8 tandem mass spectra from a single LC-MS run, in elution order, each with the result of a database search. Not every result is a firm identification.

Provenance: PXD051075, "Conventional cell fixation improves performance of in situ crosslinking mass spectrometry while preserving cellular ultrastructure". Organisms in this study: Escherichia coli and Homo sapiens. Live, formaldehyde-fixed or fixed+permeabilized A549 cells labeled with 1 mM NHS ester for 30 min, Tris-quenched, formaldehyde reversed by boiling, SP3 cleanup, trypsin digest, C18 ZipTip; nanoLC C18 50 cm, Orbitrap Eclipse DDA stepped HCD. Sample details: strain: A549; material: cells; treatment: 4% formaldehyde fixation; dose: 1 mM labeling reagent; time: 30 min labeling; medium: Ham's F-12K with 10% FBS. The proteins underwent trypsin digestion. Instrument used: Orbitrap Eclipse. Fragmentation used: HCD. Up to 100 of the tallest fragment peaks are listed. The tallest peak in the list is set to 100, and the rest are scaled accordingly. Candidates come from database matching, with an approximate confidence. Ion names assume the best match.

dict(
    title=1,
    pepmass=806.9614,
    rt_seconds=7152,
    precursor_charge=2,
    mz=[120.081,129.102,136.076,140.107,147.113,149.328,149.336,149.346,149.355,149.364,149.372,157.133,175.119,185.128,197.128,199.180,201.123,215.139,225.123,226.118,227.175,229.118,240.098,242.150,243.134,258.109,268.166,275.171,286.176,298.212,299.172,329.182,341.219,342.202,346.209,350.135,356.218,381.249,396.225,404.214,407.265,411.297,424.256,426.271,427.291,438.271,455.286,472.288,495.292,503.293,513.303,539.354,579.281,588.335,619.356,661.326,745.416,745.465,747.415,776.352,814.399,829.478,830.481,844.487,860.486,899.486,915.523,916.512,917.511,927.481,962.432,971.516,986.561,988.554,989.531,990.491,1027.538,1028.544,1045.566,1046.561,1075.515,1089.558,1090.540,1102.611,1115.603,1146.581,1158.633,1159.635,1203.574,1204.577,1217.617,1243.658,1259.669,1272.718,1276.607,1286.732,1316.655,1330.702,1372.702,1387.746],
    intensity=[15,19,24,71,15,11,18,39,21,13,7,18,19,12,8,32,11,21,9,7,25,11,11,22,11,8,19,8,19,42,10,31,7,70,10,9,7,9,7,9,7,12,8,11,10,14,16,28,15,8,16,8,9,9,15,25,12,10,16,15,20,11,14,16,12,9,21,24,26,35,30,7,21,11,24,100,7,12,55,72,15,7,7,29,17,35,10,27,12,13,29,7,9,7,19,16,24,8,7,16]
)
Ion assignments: {"147.113": "y1 +K", "275.171": "y3 +GA", "404.214": "y4 +E", "588.335": "y5 +K[Propionyl]", "829.478": "y7 +GK[Propionyl]", "916.512": "y8 +S", "1158.633": "y10 +IE", "227.175": "b2 +IL", "342.202": "b3 +D", "455.286": "b4 +L", "513.303": "b9²⁺", "129.102": "y1-H2O", "201.123": "y2-NH3", "899.486": "y8-NH3", "1027.538": "y9-H2O", "199.180": "a2", "427.291": "a4", "917.511": "y8+i"}
Interpretation: ILDLIESGK[Propionyl]K[Propionyl]EGAK (confidence 90%)
Bonds covered: 9 of 13
Observed mass: 1611.908 Da

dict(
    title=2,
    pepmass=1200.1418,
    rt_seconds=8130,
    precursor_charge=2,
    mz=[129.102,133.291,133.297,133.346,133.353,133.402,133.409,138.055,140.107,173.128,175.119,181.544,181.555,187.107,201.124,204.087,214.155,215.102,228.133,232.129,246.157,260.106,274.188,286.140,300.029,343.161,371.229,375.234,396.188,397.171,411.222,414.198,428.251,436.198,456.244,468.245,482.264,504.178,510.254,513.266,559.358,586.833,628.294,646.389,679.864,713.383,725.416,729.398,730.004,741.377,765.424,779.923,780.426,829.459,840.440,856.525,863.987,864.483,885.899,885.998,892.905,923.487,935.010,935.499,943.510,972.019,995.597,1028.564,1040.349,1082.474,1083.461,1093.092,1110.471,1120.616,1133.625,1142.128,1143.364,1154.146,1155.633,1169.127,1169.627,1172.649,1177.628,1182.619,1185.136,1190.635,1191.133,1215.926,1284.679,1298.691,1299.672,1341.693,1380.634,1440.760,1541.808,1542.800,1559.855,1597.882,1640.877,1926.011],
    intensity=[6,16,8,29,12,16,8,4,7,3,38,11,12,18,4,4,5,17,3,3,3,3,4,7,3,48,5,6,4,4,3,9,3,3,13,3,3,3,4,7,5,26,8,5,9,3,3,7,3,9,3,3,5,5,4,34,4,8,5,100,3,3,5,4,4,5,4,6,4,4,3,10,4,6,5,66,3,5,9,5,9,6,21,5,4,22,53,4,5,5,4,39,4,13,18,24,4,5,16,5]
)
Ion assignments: {"175.119": "y1 +R", "274.188": "y2 +V", "375.234": "y3 +T", "559.358": "y4 +K[Propionyl]", "646.389": "y5 +S", "856.525": "y7 +PL", "1172.649": "y9 +C[Carbamidomethyl]R", "679.864": "y11²⁺ +GE", "729.398": "y12²⁺ +V", "779.923": "y13²⁺ +T", "829.459": "y14²⁺ +V", "885.998": "y15²⁺ +I", "943.510": "y16²⁺ +D", "972.019": "y17²⁺ +G", "1028.564": "y18²⁺ +I", "1142.128": "y20²⁺ +VQ", "215.102": "b2 +DV", "343.161": "b3 +Q", "456.244": "b4 +I", "513.266": "b5 +G", "628.294": "b6 +D", "741.377": "b7 +I", "840.440": "b8 +V", "995.597": "y8-NH3", "1155.633": "y9-NH3", "1284.679": "y10-NH3", "1341.693": "y11-NH3", "1440.760": "y12-NH3", "1541.808": "y13-NH3", "1640.877": "y14-NH3", "1926.011": "y17-NH3", "923.487": "b9-H2O", "187.107": "a2", "428.251": "a4", "713.383": "a7", "1190.635": "precursor-H2O²⁺", "1191.133": "precursor-NH3²⁺", "173.128": "internal VT-CO", "201.124": "internal VT", "228.133": "internal VQ", "286.140": "internal IGD", "414.198": "internal QIGD", "780.426": "y13²⁺+i", "1542.800": "y13-NH3+i"}
Interpretation: DVQIGDIVTVGEC[Carbamidomethyl]RPLSK[Propionyl]TVR at M+1 (confidence 90%)
Bonds covered: 17 of 20
Observed mass: 2398.269 Da (M+1 peak)

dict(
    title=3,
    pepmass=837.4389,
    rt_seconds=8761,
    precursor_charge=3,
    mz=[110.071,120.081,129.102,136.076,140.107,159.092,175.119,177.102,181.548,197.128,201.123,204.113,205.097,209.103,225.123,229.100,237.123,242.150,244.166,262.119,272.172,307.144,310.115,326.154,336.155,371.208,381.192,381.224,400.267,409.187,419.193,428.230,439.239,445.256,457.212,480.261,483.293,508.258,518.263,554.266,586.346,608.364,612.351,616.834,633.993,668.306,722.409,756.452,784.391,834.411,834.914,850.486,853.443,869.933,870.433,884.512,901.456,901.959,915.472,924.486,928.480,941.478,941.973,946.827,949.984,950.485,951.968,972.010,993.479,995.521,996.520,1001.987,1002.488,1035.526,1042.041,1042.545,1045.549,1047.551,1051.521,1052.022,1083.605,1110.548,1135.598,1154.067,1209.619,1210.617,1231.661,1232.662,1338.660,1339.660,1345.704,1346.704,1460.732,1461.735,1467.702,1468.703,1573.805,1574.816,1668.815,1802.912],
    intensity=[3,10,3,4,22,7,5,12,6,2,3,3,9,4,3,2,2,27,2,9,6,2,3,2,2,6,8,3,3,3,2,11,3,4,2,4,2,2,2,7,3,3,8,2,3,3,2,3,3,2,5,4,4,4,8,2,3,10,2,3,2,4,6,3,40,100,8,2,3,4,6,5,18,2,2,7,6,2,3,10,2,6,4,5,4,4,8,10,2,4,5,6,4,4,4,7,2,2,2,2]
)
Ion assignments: {"175.119": "y1 +R", "272.172": "y2 +P", "400.267": "y3 +K", "586.346": "y4 +W", "756.452": "y6 +GI", "884.512": "y7 +Q", "1231.661": "y10 +PSY", "1345.704": "y11 +N", "1460.732": "y12 +D", "1573.805": "y13 +I", "901.456": "y15²⁺ +PM", "949.984": "y16²⁺ +P", "1042.041": "y17²⁺ +K[Propionyl]", "242.150": "b2 +GK[Propionyl]", "428.230": "b3 +W", "612.351": "b4 +K[Propionyl]", "941.478": "y16-NH3²⁺", "225.123": "b2-NH3", "326.154": "internal PPM", "439.239": "internal PPMI", "457.212": "internal PMID", "554.266": "internal PPMID", "668.306": "internal PPMIDN", "136.076": "Imm-Y", "159.092": "Imm-W", "941.973": "y16-NH3²⁺+i", "1232.662": "y10+i", "1346.704": "y11+i", "1461.735": "y12+i", "1574.816": "y13+i"}
Interpretation: GK[Propionyl]WK[Propionyl]PPMIDNPSYQGIWKPR (confidence 90%)
Bonds covered: 14 of 19
Observed mass: 2509.295 Da

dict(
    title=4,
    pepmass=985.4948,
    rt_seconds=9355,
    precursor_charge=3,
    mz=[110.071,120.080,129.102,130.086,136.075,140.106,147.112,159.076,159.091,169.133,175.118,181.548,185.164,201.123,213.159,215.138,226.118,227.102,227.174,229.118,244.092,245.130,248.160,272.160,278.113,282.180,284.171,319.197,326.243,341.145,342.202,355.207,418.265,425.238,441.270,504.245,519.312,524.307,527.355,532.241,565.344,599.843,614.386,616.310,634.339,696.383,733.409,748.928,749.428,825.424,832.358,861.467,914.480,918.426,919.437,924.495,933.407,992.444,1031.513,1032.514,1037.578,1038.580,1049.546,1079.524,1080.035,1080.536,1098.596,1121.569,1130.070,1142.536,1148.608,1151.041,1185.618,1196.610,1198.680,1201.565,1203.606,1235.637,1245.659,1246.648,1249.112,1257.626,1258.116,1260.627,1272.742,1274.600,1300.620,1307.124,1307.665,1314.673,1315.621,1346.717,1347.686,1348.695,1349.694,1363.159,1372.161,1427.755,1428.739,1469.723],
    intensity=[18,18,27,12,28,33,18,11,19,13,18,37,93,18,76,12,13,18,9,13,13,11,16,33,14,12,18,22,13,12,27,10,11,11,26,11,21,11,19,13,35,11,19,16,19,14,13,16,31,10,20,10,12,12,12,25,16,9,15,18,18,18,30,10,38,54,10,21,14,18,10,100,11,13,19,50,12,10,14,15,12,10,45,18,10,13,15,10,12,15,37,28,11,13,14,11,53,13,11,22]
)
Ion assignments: {"147.112": "y1 +K", "248.160": "y2 +T", "319.197": "y3 +A", "418.265": "y4 +V", "519.312": "y5 +T", "634.339": "y6 +D", "733.409": "y7 +V", "861.467": "y8 +Q", "1049.546": "y10 +ST", "1196.610": "y11 +F", "1469.723": "y13 +SW", "213.159": "b2 +VI", "326.243": "b3 +L", "441.270": "b4 +D", "129.102": "y1-H2O", "130.086": "y1-NH3", "201.123": "y4-NH3²⁺", "1032.514": "y10-NH3", "1249.112": "y22-NH3²⁺", "1363.159": "y24-NH3²⁺", "185.164": "a2", "272.160": "internal TVA", "342.202": "internal ILD", "120.080": "Imm-F", "136.075": "Imm-Y", "159.091": "Imm-W"}
Interpretation: VILDLTPNYRGENSWFSTQVDTVATK (confidence 90%)
Bonds covered: 14 of 25
Observed mass: 2953.463 Da

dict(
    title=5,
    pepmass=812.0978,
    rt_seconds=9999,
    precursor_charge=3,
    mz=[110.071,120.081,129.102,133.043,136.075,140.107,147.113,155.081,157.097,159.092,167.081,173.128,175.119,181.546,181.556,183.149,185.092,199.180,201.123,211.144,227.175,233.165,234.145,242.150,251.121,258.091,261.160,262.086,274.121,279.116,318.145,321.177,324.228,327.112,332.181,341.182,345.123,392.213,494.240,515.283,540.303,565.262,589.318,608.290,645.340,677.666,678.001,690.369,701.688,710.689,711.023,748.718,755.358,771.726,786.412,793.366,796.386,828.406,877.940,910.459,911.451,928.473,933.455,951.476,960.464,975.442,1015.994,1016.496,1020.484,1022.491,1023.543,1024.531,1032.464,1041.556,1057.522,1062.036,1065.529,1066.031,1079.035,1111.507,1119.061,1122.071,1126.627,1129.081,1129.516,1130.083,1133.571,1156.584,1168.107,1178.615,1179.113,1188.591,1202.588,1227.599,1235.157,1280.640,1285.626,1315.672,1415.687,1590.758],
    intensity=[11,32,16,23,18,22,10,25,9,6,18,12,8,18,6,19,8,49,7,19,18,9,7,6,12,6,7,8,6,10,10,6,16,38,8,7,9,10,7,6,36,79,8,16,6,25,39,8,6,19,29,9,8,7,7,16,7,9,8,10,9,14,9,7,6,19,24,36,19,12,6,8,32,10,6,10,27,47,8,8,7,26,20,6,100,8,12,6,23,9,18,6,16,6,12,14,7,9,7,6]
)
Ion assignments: {"332.181": "y2 +K[Propionyl]E", "589.318": "y4 +KE", "690.369": "y5 +T", "933.455": "y7 +DQ", "1020.484": "y8 +S", "1133.571": "y9 +L", "1280.640": "y10 +F", "515.283": "b5", "928.473": "b9", "1041.556": "b10 +I", "910.459": "b9-H2O", "911.451": "b9-NH3", "1023.543": "b10-H2O", "1024.531": "b10-NH3", "120.081": "Imm-F"}
Interpretation: QATTIIADNIIFLSDQTKEK[Propionyl]E (confidence 40%); alternatively none of these (confidence 60%)
Observed mass: 2433.272 Da

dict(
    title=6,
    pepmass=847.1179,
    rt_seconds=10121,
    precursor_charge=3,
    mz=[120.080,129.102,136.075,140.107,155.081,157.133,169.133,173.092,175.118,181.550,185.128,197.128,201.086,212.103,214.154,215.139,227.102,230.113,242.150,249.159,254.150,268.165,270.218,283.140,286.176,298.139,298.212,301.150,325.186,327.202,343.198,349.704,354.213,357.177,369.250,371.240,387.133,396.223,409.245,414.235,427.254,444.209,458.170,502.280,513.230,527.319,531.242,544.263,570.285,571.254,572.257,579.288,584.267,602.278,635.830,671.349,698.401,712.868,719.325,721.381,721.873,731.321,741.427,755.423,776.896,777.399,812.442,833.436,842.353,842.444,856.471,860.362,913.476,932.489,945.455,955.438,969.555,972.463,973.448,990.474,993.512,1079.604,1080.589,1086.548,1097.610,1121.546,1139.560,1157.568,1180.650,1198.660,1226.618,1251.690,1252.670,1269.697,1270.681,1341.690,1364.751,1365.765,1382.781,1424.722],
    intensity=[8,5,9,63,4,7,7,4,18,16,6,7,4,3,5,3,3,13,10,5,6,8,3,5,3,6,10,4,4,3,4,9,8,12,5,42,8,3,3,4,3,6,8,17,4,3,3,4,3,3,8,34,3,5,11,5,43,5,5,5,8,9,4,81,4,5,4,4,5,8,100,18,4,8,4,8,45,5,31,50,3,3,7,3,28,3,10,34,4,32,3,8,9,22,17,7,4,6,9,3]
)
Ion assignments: {"175.118": "y1 +R", "371.240": "y3 +PV", "502.280": "y4 +M", "698.401": "y6 +PV", "349.704": "y6²⁺", "755.423": "y7 +G", "856.471": "y8 +T", "969.555": "y9 +L", "1097.610": "y10 +Q", "1198.660": "y11 +T", "1269.697": "y12 +A", "1382.781": "y13 +L", "185.128": "b1 +[Propionyl]-K", "242.150": "b2 +G", "357.177": "b3 +D", "444.209": "b4 +S", "531.242": "b5 +S", "602.278": "b6 +A", "731.321": "b7 +E", "860.362": "b8 +E", "973.448": "b9 +L", "1157.568": "b10 +K[Propionyl]", "579.288": "b10²⁺", "635.830": "b11²⁺ +L", "1341.690": "b12 +A", "671.349": "b12²⁺", "721.873": "b13²⁺ +T", "842.444": "b15²⁺ +QL", "354.213": "y3-NH3", "1079.604": "y10-H2O", "1080.589": "y10-NH3", "1180.650": "y11-H2O", "1251.690": "y12-H2O", "1252.670": "y12-NH3", "1365.765": "y13-NH3", "513.230": "b5-H2O", "584.267": "b6-H2O", "842.353": "b8-H2O", "955.438": "b9-H2O", "1139.560": "b10-H2O", "570.285": "b10-H2O²⁺", "1424.722": "b13-H2O", "712.868": "b13-H2O²⁺", "776.896": "b14-H2O²⁺", "833.436": "b15-H2O²⁺", "157.133": "a1", "214.154": "a2", "945.455": "a9", "155.081": "internal GP", "169.133": "internal PV-CO", "173.092": "internal AT", "197.128": "internal PV", "201.086": "internal AE", "212.103": "internal TQ-H2O", "215.139": "internal LT", "230.113": "internal TQ", "254.150": "internal GPV", "268.165": "internal LAT-H2O", "270.218": "internal LK[Propionyl]-CO", "283.140": "internal ATQ-H2O", "286.176": "internal LAT", "298.212": "internal LK[Propionyl]", "301.150": "internal ATQ", "325.186": "internal TQL-H2O", "343.198": "internal TQL", "369.250": "internal K[Propionyl]LA", "409.245": "internal ELK[Propionyl]-H2O", "414.235": "internal LATQ", "427.254": "internal ELK[Propionyl]", "777.399": "b14-H2O²⁺+i"}
Interpretation: [Propionyl]-KGDSSAEELK[Propionyl]LATQLTGPVMPVR (confidence 55%); alternatively K[Propionyl]GDSSAEELK[Propionyl]LATQLTGPVMPVR (confidence 30%); alternatively none of these (confidence 15%)
Observed mass: 2538.332 Da

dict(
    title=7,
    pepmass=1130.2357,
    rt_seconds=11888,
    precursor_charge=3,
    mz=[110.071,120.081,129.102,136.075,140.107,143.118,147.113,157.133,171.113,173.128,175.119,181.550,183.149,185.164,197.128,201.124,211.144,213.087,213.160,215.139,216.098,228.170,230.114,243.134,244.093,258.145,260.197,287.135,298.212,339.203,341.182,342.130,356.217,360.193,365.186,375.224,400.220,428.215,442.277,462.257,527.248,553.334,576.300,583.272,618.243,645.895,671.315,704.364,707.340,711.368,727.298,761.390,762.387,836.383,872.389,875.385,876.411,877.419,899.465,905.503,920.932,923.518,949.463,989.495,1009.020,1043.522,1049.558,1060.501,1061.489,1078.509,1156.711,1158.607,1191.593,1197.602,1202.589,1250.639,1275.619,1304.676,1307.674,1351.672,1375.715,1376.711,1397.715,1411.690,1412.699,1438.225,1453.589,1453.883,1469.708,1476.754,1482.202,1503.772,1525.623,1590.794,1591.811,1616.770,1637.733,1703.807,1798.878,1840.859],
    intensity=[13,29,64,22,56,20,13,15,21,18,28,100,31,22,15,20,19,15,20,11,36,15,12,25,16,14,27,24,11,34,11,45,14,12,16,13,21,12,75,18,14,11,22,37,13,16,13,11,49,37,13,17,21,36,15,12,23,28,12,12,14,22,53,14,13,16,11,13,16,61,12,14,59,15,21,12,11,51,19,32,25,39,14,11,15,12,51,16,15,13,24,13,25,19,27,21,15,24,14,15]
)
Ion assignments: {"147.113": "y1 +K", "260.197": "y2 +L", "375.224": "y3 +D", "462.257": "y4 +S", "576.300": "y5 +N", "707.340": "y6 +M", "836.383": "y7 +E", "949.463": "y8 +L", "1078.509": "y9 +E", "1191.593": "y10 +L", "1304.676": "y11 +L", "1375.715": "y12 +A", "1503.772": "y13 +Q", "1590.794": "y14 +S", "213.160": "b2 +IV", "1412.699": "b12", "1798.878": "b16", "129.102": "y1-H2O", "1060.501": "y9-H2O", "1061.489": "y9-NH3", "211.144": "b4-NH3²⁺", "185.164": "a2", "258.145": "internal SGI", "287.135": "internal SQA", "298.212": "internal ALL", "342.130": "internal PDE", "356.217": "internal LLE", "400.220": "internal ISQA", "618.243": "internal PDEFE", "120.081": "Imm-F", "1376.711": "y12+i", "1591.811": "y14+i"}
Interpretation: IVKPNGEK[Carboxymethyl]PDEFESGISQALLELEMNSDLK (confidence 35%); alternatively IVK[Carboxymethyl]PNGEKPDEFESGISQALLELEMNSDLK (confidence 35%); alternatively none of these (confidence 30%)
Observed mass: 3387.685 Da

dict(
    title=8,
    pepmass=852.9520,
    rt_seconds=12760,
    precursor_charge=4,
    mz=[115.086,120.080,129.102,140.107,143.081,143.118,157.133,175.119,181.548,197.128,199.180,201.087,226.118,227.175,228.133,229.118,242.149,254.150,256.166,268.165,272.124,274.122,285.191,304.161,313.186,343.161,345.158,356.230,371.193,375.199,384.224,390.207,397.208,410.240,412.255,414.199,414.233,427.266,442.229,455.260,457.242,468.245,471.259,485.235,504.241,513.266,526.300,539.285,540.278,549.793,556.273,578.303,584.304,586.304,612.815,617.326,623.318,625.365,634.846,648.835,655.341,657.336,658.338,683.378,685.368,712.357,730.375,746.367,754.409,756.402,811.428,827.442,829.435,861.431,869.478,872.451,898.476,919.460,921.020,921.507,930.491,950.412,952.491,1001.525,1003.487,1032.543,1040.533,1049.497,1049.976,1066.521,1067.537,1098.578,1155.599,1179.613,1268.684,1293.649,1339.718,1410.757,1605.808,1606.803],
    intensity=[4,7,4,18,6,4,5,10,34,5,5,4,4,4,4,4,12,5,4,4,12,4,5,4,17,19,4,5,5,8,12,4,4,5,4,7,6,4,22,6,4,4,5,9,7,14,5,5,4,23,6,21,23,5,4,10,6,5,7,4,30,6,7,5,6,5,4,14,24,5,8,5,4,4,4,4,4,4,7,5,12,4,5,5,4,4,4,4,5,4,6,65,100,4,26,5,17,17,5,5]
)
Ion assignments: {"175.119": "y1 +R", "304.161": "y2 +E", "375.199": "y3 +A", "504.241": "y4 +E", "617.326": "y5 +L", "746.367": "y6 +E", "930.491": "y7 +K[Propionyl]", "1001.525": "y8 +A", "1098.578": "y9 +P", "549.793": "y9²⁺", "1155.599": "y10 +G", "578.303": "y10²⁺", "1268.684": "y11 +I", "634.846": "y11²⁺", "1339.718": "y12 +A", "1410.757": "y13 +A", "756.402": "y23³⁺", "143.081": "b2 +AA", "272.124": "b3 +E", "343.161": "b4 +A", "442.229": "b5 +V", "513.266": "b6 +A", "584.304": "b7 +A", "655.341": "b8 +A", "754.409": "b9 +V", "811.428": "b10 +G", "1040.533": "b13 +TGA", "115.086": "a2", "414.233": "a5", "201.087": "internal AE", "226.118": "internal GPA", "228.133": "internal AVG", "242.149": "internal AVA", "256.166": "internal AK[Propionyl]", "268.165": "internal IGP", "274.122": "internal MAA", "313.186": "internal AVAA", "345.158": "internal MAAA", "371.193": "internal AEAV", "410.240": "internal GPAK[Propionyl]"}
Interpretation: AAEAVAAAVGTGATTAAVMAAAGIAAIGPAK[Propionyl]ELEAER at M+1 (confidence 90%)
Bonds covered: 24 of 36
Observed mass: 3407.779 Da (M+1 peak)